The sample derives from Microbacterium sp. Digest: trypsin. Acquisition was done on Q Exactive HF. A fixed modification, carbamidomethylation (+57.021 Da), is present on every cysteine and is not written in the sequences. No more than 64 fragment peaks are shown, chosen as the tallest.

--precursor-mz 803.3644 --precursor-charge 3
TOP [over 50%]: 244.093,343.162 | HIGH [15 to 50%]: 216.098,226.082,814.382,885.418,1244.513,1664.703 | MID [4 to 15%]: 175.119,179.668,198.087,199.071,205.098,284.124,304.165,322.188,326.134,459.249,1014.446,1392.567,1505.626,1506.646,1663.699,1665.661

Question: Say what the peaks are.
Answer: b2 (244.093), b3 (343.162), y6 (814.382), a2 (216.098), y7 (885.418), y10 (1244.513), b2-H2O (226.082), y2 (322.188), y14 (1663.699), internal GF (205.098), internal VGF (304.165), y1 (175.119), b14-NH3 (1506.646), y12 (1505.626), b3-NH3 (326.134), y3 (459.249)

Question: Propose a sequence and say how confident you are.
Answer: NEVVGFVSANFDDEAPEEHFR (near certain, 99%)

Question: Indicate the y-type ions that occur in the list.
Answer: y1, y2, y3, y6, y7, y10, y12 and y14.

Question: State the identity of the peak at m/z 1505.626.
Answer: m/z 1505.626 is identified as y12, representing the last 12 residues (NFDDEAPEEHFR), charge 1+.